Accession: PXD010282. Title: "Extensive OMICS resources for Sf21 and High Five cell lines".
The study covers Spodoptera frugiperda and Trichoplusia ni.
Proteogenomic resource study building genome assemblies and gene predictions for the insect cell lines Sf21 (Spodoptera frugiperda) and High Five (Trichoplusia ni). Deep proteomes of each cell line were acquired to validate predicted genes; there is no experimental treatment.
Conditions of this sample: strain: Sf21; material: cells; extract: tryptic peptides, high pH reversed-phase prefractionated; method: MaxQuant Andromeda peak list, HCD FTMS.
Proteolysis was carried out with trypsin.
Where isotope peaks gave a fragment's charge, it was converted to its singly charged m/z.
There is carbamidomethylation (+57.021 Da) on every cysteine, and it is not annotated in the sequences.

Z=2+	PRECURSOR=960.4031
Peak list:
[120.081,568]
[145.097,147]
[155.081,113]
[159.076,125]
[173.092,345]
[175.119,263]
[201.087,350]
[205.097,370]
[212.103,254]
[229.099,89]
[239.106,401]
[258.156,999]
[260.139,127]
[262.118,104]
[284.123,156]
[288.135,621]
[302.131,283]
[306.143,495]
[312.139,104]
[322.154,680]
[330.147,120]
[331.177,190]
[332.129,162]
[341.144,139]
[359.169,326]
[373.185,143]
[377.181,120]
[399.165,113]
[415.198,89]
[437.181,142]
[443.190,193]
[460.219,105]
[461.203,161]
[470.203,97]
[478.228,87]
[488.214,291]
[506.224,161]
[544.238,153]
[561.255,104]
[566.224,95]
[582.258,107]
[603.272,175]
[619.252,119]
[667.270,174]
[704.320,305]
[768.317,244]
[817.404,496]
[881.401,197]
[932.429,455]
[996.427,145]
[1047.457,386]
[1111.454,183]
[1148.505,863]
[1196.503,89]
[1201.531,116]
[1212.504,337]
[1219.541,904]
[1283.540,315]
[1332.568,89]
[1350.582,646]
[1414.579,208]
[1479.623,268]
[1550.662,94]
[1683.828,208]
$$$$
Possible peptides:
- FGTAEMATDDLTTEDM(ox)R, 0.99
Mods: oxidation on M16; Formula: C77H122N20O33S2; Precursor mass error: -0.4 ppm; Explained intensity: 72%; Source protein: DNA replication licensing factor MCM6 (LOC118270792, A0A2H1VSP1); Residues: 309-325; Neutral mass: 1918.792 Da; Order not shown by the fragments: F1-G2
Fragment assignments: 120.08 = immonium F, 175.12 = y1, 205.10 = b2, 258.16 = y2-CH4SO, 288.14 = b3-H2O, 306.14 = b3, 322.15 = y2, 332.13 = internal AEM, 359.17 = b4-H2O, 373.19 = y3-CH4SO, 377.18 = b4, 437.18 = y3, 478.23 = a5, 488.21 = b5-H2O, 506.22 = b5, 566.22 = y4, 603.27 = y5-CH4SO, 619.25 = b6-H2O, 667.27 = y5, 704.32 = y6-CH4SO, 768.32 = y6, 817.40 = y7-CH4SO, 881.40 = y7, 932.43 = y8-CH4SO, 996.43 = y8, 1047.46 = y9-CH4SO, 1111.45 = y9, 1148.51 = y10-CH4SO, 1212.50 = y10, 1219.54 = y11-CH4SO, 1283.54 = y11, 1350.58 = y12-CH4SO, 1414.58 = y12, 1479.62 = y13-CH4SO, 1550.66 = y14-CH4SO